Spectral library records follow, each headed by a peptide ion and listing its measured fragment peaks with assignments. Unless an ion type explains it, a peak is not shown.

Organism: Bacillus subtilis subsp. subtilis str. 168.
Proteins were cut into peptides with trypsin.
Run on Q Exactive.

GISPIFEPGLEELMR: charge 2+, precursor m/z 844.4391
120.081	21	immonium F
143.118	15	a2
155.082	4	internal PG
157.098	5	internal SP-CO
167.082	2	internal SP-H2O
171.113	14	b2
173.129	2	internal IS-CO
175.120	9	y1
183.150	37	internal PI-CO
185.092	9	internal SP
201.124	4	internal IS
211.144	27	internal PI
233.165	2	internal IF-CO
240.133	3	b3-H2O
245.131	2	internal LM
249.125	3	internal FE-CO
258.145	5	b3
261.161	3	internal IF
277.118	5	internal FE
280.167	4	internal ISP-H2O
298.177	10	internal ISP
355.198	3	b4
358.214	8	internal PIF
419.240	2	y3
445.245	2	internal SPIF
472.746	5	y8(2+)
487.256	9	internal PIFE
548.285	4	y4
677.327	2	y5
715.874	4	y12(2+)
847.435	3	y7
944.489	100	y8
1055.520	3	y9-H2O
1073.532	18	y9
1220.599	47	y10
1333.673	5	y11
1430.746	7	y12
Certainty: 0.99